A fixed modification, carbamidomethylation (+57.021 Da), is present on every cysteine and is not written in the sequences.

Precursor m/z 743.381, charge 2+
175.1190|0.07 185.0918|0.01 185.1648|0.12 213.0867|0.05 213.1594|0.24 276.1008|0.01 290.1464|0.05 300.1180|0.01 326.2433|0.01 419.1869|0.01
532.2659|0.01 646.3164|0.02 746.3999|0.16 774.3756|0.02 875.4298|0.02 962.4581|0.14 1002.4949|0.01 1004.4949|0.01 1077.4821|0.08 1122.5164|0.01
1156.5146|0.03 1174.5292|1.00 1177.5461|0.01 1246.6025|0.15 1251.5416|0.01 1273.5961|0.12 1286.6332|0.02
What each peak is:
ion	m/z
y1	175.1190
int(PD-CO)	185.0918
a2	185.1648
int(PD)	213.0867
b2	213.1594
y2	290.1464
int(PDS)	300.1180
y3	419.1869
y4	532.2659
y5	646.3164
y6	774.3756
y7	875.4298
y8	962.4581
y9	1077.4821
y10-H2O	1156.5146
y10	1174.5292
y11	1273.5961
Top candidate: LVVPDSTQNLEDR
Confidence: 99%
Mods: none
Molecular formula: C62H104N18O24
Backbone bonds with an ion: 11 of 12
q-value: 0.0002
Protein's organism: Homo sapiens

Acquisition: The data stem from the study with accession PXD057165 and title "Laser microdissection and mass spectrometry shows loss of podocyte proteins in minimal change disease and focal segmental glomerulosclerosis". The biological material was derived from Homo sapiens. The peptides come from proteins digested with trypsin. Measured on Q Exactive.